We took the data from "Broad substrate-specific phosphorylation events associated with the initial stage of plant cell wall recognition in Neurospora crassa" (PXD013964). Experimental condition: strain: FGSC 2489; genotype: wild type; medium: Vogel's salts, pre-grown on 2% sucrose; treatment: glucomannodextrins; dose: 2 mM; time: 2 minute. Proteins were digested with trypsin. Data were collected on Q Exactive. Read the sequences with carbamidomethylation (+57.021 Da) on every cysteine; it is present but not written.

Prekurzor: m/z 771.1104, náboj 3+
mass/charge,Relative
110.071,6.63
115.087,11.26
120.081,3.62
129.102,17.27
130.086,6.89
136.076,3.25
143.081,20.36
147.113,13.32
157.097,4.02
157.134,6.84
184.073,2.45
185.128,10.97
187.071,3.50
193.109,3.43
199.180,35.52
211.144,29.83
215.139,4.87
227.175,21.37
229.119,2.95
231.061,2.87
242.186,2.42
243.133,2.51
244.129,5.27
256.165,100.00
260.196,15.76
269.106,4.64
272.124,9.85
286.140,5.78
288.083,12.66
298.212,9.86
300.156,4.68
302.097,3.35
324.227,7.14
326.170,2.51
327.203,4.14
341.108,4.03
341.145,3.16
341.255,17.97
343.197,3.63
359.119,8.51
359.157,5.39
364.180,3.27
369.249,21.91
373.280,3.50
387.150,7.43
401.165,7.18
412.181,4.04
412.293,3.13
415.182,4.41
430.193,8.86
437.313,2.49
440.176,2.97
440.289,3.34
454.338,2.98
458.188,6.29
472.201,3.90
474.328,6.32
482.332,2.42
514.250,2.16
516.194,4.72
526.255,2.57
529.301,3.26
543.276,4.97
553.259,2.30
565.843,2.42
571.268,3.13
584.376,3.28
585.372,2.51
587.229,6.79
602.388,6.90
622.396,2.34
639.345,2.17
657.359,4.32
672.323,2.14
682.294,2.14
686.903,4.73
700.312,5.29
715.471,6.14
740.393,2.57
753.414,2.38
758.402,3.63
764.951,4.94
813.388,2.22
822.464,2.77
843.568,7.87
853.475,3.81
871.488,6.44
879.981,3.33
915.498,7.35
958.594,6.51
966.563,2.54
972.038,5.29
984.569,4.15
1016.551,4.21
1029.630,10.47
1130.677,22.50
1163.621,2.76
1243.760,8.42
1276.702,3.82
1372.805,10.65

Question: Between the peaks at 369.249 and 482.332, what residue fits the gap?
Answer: The separation is 113.083, consistent with leucine or isoleucine (L/I) at residue mass 113.084.

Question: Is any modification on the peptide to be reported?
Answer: The answer is no.

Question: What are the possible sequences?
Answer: AALILADDGVEITADKIQTIIK
Conf.: very high, 99%
Close rivals: nothing close

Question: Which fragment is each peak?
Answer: 147.113 -> y1, 260.196 -> y2, 373.280 -> y3, 474.328 -> y4, 602.388 -> y5, 715.471 -> y6, 843.568 -> y7, 958.594 -> y8, 1029.630 -> y9, 1130.677 -> y10, 565.843 -> y10^2, 1243.760 -> y11, 1372.805 -> y12, 686.903 -> y12^2, 764.951 -> y14^2, 822.464 -> y15^2, 879.981 -> y16^2, 915.498 -> y17^2, 972.038 -> y18^2, 143.081 -> b2, 256.165 -> b3, 369.249 -> b4, 482.332 -> b5, 129.102 -> y1-18, 130.086 -> y1-17, 242.186 -> y2-18, 584.376 -> y5-18, 1163.621 -> b12-18, 115.087 -> a2, 341.255 -> a4, 454.338 -> a5, 157.097 -> int(GV), 157.134 -> int(AL-28), 185.128 -> int(AL), 187.071 -> int(AD), 199.180 -> int(LI-28), 215.139 -> int(IT), 227.175 -> int(LI), 229.119 -> int(VE), 231.061 -> int(DD), 243.133 -> int(EI), 244.129 -> int(DK), 272.124 -> int(DGV), 286.140 -> int(GVE), 288.083 -> int(DDG), 298.212 -> int(ALI), 300.156 -> int(LAD), 302.097 -> int(ADD), 343.197 -> int(IQT), 359.119 -> int(ADDG), 387.150 -> int(DDGV), 401.165 -> int(DGVE), 415.182 -> int(LADD)